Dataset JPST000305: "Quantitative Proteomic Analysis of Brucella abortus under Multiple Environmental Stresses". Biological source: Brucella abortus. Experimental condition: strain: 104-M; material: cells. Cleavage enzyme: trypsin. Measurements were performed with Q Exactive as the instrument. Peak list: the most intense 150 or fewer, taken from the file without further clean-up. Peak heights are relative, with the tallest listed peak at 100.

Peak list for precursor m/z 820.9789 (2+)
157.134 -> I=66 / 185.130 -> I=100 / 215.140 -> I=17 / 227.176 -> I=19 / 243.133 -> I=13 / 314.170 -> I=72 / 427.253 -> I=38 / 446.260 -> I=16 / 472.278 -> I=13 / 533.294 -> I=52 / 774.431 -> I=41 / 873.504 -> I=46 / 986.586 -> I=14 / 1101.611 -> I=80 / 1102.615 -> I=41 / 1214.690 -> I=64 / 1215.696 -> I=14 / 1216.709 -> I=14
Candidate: ALELLDLVQLSGLEK
Estimated confidence: 0.99
Formula: C74H129N17O24 | Error: +2.2 ppm | Share of listed intensity explained: 98% | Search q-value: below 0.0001 | From protein: Hypothetical sulfate ABC transporter, ATP-binding protein (BruAb1_0107, Q57FR1) | Residues: 117-131 | Species: Brucella abortus | Precursor neutral mass: 1639.943 Da
Fragment ions:
* 157.134 = a2
* 185.130 = b2
* 215.140 = int(LE-CO)
* 227.176 = int(LL)
* 243.133 = int(LE)
* 314.170 = b3
* 427.253 = b4
* 446.260 = y4
* 533.294 = y5
* 774.431 = y7
* 873.504 = y8
* 986.586 = y9
* 1101.611 = y10
* 1102.615 = y10 isotope
* 1214.690 = y11
* 1215.696 = y11 isotope
* 1216.709 = y11 2nd isotope